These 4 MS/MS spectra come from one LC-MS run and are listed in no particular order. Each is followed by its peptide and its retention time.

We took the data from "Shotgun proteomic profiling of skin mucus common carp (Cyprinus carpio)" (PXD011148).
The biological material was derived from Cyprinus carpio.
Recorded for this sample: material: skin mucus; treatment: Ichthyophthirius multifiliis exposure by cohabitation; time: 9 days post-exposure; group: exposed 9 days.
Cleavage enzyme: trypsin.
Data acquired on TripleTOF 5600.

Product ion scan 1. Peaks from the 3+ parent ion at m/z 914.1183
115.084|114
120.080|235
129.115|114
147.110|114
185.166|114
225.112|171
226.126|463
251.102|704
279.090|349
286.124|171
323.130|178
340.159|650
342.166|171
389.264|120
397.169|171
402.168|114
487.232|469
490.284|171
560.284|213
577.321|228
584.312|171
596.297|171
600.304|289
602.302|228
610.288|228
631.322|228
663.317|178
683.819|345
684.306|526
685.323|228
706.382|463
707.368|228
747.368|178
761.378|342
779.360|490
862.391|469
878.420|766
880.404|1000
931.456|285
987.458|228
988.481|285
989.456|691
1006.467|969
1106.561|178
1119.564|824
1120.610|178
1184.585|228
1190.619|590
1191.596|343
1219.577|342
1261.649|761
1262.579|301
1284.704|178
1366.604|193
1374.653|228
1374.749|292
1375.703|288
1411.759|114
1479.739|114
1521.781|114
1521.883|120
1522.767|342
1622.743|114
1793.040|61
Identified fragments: 120.080 is imm(F), 147.110 is y1+, 251.102 is a2+, 340.159 is PQN internal, 487.232 is PQNF internal, 560.284 is y10++, 577.321 is y5+, 610.288 is b11++, 631.322 is y12++, 683.819 is b12++, 706.382 is y6+, 779.360 is b7+, 862.391 is b8-H2O+, 878.420 is y8+, 880.404 is b8+, 988.481 is y9-H2O+, 989.456 is y9-NH3+, 1006.467 is y9+, 1119.564 is y10+, 1190.619 is y11+, 1219.577 is b11+, 1261.649 is y12+, 1366.604 is b12+, 1374.749 is y13+, 1479.739 is b13+, 1521.781 is y14+
Assignment: DYTGKDVTPQNFLAALQGDESTNKK (very high, 99%)
tR = 66.4 min

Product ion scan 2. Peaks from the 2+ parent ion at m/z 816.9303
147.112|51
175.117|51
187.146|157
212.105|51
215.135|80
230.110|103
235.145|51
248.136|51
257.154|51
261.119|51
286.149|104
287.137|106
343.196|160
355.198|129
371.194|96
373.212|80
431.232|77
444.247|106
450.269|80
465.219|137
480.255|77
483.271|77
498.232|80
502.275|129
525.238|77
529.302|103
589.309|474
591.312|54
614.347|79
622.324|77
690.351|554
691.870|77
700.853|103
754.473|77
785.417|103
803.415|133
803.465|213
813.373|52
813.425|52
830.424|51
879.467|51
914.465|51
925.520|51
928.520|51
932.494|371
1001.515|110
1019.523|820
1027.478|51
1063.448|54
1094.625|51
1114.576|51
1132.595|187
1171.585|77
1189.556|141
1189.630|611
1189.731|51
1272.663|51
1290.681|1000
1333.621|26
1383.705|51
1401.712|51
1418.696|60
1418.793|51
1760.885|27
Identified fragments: 175.117 is y1+, 187.146 is a2+, 286.149 is y2-NH3+, 287.137 is QTG internal, 343.196 is b3+, 431.232 is y3+, 444.247 is b4+, 502.275 is y4+, 589.309 is y5+, 614.347 is b6+, 690.351 is y6+, 700.853 is y13-H2O++, 785.417 is y7-H2O+, 830.424 is b8+, 914.465 is y8-H2O+, 932.494 is y8+, 1001.515 is y9-H2O+, 1019.523 is y9+, 1114.576 is b11-NH3+, 1132.595 is y10+, 1171.585 is y11-H2O+, 1189.630 is y11+, 1272.663 is y12-H2O+, 1290.681 is y12+, 1401.712 is y13-NH3+, 1418.696 is y13+
Assignment: TLQTGLSELTSAQQR (very high, 99%)
tR = 43.8 min

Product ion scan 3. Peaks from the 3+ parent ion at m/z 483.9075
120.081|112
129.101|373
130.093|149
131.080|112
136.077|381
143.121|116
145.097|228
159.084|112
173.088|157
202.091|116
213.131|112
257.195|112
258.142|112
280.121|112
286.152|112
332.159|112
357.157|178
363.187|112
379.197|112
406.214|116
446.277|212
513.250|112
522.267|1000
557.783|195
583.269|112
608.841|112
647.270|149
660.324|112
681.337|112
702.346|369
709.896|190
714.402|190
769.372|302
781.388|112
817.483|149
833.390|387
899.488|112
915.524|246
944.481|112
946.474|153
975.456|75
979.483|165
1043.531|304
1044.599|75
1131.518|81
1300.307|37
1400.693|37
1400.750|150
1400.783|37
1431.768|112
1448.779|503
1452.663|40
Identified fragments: 136.077 is imm(Y), 145.097 is a2+, 258.142 is y2-H2O+, 363.187 is y3+, 513.250 is y9-H2O++, 522.267 is y9++, 557.783 is y10++, 647.270 is y5+, 681.337 is y12-NH3++, 833.390 is y7+, 946.474 is y8+, 1043.531 is y9+
Assignment: ATYAPLSVM[Oxidation]HSEK (very high, 99%)
tR = 17.6 min

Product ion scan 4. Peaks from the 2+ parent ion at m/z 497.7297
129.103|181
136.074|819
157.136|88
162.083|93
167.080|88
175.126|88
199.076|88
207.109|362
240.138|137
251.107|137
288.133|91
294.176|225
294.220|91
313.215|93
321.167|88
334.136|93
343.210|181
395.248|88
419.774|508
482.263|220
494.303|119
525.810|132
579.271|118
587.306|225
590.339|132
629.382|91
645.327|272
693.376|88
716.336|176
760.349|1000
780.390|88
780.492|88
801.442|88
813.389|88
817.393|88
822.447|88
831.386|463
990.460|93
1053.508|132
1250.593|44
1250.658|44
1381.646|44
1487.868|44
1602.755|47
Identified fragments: 129.103 is y1-H2O+, 136.074 is imm(Y), 294.176 is y2+, 482.263 is y4+, 645.327 is y5+, 760.349 is y6+, 813.389 is y7-H2O+, 831.386 is y7+
Assignment: YADYSTFK (very high, 99%)
tR = 21.5 min